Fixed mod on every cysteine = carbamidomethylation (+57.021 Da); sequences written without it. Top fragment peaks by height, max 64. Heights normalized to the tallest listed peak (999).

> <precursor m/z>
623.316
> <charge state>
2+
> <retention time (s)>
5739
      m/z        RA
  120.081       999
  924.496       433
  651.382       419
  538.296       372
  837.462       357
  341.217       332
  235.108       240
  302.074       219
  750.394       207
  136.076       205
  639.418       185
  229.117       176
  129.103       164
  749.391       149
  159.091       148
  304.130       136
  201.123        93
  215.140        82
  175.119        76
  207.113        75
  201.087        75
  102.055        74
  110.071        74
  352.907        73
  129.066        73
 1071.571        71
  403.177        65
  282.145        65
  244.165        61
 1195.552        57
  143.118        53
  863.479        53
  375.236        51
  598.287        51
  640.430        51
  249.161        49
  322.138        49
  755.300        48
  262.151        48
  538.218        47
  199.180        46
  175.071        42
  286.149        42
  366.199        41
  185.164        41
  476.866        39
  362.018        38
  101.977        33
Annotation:
175.119 → y(1)
262.151 → y(2)
375.236 → y(3)
538.296 → y(4)
651.382 → y(5)
837.462 → y(6)
924.496 → y(7)
1071.571 → y(8)
175.071 → b(2)
322.138 → b(3)
304.130 → b(3)-H2O
201.123 → internal LS
207.113 → internal SF-CO
235.108 → internal SF
120.081 → immonium F
136.076 → immonium Y
159.091 → immonium W
Leading candidate: SSFSWLYLSR, secure, 99%
PTMs: none
Calculated mass: 1244.6190 Da
Intensity explained: 58%
Backbone bonds with an ion: 8 of 9
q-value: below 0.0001
Observed mass: 1244.617 Da
Order not shown by the fragments: none

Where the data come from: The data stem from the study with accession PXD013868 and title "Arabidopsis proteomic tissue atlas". The origin of the sample is Arabidopsis thaliana. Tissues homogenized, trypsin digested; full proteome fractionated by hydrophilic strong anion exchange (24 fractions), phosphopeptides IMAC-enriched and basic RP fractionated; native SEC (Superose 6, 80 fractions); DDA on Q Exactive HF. Sample details: strain: Columbia-0; genotype: wild type. Digested with trypsin. The instrument in this experiment was Q Exactive HF; ions were fragmented by HCD.